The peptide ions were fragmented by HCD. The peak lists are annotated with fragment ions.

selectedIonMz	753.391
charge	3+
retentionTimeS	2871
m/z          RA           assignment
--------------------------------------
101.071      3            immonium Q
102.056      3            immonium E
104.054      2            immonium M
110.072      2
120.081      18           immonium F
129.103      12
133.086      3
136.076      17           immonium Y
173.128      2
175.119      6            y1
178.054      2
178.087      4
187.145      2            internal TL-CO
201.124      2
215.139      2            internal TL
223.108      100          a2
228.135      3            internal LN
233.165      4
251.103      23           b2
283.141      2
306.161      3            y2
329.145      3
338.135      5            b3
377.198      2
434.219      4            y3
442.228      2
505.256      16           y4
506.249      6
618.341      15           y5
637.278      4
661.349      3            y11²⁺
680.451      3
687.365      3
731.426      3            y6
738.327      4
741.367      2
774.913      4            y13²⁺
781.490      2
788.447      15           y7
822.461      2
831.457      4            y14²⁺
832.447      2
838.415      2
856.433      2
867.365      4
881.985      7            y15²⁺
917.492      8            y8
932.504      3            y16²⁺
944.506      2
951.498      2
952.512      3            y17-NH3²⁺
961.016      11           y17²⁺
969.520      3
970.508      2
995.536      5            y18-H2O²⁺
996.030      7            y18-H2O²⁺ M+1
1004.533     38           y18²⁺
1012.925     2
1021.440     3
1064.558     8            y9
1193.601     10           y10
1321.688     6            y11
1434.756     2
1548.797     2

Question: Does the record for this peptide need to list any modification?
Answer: Modifications to report: none.

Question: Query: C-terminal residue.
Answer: R = arginine.

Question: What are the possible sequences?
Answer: SYSGTTLNLKEFEGLLAQMR
ID confidence: 99%

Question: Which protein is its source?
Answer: LIM and calponin homology domains-containing protein 1 (LIMCH1, Q9UPQ0), residues 142 to 161.

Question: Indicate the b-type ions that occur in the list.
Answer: b2 and b3.

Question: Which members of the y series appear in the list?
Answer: y1, y2, y3, y4, y5, y6, y7, y8, y9, y10, y11, y13, y14, y15, y16, y17 and y18.